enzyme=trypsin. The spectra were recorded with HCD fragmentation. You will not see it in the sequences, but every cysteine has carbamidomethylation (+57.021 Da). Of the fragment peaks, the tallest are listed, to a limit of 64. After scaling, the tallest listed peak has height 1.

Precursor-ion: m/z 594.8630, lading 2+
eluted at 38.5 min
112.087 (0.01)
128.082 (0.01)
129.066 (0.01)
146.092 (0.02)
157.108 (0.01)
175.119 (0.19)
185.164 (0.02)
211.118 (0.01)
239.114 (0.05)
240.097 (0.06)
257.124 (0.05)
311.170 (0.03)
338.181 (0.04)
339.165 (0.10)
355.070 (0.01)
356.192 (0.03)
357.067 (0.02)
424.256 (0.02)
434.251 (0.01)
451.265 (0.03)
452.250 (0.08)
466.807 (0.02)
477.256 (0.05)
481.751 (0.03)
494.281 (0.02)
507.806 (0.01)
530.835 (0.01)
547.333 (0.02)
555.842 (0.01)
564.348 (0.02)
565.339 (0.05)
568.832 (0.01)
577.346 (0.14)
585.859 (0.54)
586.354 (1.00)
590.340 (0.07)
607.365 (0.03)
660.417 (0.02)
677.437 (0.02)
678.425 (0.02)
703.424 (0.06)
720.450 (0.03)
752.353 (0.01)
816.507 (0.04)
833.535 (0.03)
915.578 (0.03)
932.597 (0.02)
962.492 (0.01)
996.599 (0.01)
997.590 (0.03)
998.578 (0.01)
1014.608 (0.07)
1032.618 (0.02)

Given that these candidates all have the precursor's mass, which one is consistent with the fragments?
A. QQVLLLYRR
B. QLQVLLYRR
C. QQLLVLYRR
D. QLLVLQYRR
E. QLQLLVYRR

Choice A (QQVLLLYRR).

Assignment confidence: 99%
Assigned peaks:
m/z 112.087: R-NH3 immonium
m/z 157.108: y1-H2O
m/z 175.119: y1
m/z 239.114: b2-H2O
m/z 240.097: b2-NH3
m/z 257.124: b2
m/z 338.181: b3-H2O
m/z 339.165: b3-NH3
m/z 356.192: b3
m/z 451.265: b4-H2O
m/z 452.250: b4-NH3
m/z 466.807: y7^2
m/z 477.256: y3-NH3
m/z 494.281: y3
m/z 507.806: b8^2
m/z 530.835: y8^2
m/z 564.348: b5-H2O
m/z 565.339: b5-NH3
m/z 585.859: parent-H2O^2
m/z 586.354: parent-NH3^2
m/z 590.340: y4-NH3
m/z 607.365: y4
m/z 677.437: b6-H2O
m/z 678.425: b6-NH3
m/z 703.424: y5-NH3
m/z 720.450: y5
m/z 816.507: y6-NH3
m/z 833.535: y6
m/z 915.578: y7-NH3
m/z 932.597: y7
m/z 996.599: b8-H2O
m/z 997.590: b8-NH3
m/z 1014.608: b8